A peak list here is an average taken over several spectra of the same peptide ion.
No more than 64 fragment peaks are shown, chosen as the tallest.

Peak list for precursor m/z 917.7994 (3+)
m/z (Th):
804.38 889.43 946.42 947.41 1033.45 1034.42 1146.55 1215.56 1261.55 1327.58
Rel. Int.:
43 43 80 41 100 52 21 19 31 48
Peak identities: {"889.43": "y8", "946.42": "y9", "1033.45": "y10", "1146.55": "y11", "1261.55": "y12", "1327.58": "y25++", "804.38": "b8", "1215.56": "b24-H2O++", "947.41": "y9 M+1", "1034.42": "y10 M+1"}
Plausible peptides: {"PIDNGPPILPEAYLDISGSSINPSER": 0.90}
Mods: none
Explained intensity: 100%
Bond coverage: 7 of 25
Residues the ladder does not order: I2-I8, L9-L14, S19-R26

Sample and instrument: The sample comes from Zea mays. For these spectra the fragmentation method was HCD. Low-resolution MS/MS; allow 0.5 m/z on fragment masses.